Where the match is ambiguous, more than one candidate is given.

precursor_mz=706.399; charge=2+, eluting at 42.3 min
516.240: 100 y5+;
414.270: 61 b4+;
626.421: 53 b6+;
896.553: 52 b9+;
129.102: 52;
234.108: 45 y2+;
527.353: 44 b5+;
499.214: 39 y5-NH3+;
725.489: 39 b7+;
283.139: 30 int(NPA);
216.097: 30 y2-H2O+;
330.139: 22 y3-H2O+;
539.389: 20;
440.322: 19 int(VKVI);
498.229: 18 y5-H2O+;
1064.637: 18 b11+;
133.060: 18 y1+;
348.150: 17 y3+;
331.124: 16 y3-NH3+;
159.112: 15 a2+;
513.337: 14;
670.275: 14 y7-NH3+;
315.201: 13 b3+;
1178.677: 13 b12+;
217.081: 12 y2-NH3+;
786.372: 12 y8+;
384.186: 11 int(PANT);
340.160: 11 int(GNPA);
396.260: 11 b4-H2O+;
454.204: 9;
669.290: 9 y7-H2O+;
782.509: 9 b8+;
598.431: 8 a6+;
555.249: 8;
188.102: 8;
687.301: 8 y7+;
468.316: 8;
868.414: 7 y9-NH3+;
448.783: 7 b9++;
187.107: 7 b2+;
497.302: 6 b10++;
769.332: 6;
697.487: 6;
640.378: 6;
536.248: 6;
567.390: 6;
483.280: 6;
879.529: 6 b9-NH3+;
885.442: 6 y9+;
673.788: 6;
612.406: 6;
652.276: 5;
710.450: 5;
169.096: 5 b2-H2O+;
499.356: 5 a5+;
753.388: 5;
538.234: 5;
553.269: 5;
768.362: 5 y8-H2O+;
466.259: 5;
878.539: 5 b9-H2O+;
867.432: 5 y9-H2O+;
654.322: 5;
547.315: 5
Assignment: SVKVIVVGNPANTN
P(correct): 0.99
Mods: none
Calculated monoisotopic mass: 1410.7831 Da
Protein match: Malate dehydrogenase, cytoplasmic (MDH1, P40925)
Location: 123-136
Protein's organism: Homo sapiens
Order taken from the database: S1-V2

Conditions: Sampled organism(s): Homo sapiens. These are HCD spectra.